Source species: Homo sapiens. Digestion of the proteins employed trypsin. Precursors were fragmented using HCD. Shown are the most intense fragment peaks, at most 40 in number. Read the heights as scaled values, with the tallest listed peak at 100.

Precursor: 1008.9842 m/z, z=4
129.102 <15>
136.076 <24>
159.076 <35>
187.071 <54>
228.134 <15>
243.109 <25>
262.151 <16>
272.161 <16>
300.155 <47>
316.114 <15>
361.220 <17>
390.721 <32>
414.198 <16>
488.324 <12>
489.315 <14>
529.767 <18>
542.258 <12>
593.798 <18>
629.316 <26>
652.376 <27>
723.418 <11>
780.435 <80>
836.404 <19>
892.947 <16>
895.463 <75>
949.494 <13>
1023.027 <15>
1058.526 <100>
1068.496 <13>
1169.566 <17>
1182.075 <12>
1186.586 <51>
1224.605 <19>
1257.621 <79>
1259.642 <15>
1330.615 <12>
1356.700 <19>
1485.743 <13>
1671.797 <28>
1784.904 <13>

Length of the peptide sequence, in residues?
Residues: 35.

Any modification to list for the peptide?
Yes, modified as follows: oxidation on M7.

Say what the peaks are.
* 136.076 = immonium Y
* 159.076 = a2
* 187.071 = b2
* 228.134 = int. IN
* 243.109 = int. NQ
* 262.151 = y2
* 272.161 = a3
* 300.155 = b3
* 316.114 = int. GEE
* 361.220 = y3
* 390.721 = y7++
* 414.198 = b4
* 488.324 = int. KVFL
* 489.315 = y4
* 529.767 = y9++
* 542.258 = b5
* 593.798 = y10++
* 629.316 = y11++
* 652.376 = y5
* 723.418 = y6
* 780.435 = y7
* 836.404 = y15++
* 892.947 = y16++
* 895.463 = y8
* 949.494 = y17++
* 1023.027 = y18++
* 1058.526 = y9
* 1169.566 = y10-NH3
* 1186.586 = y10
* 1257.621 = y11
* 1330.615 = b23-NH3++
* 1356.700 = y12
* 1485.743 = y13
* 1671.797 = y15
* 1784.904 = y16

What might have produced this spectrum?
DAINQGM[+15.9949]DEELERDEKVFLLGEEVAQYDGAYKVSR
ID confidence: 0.99
Not ruled out: none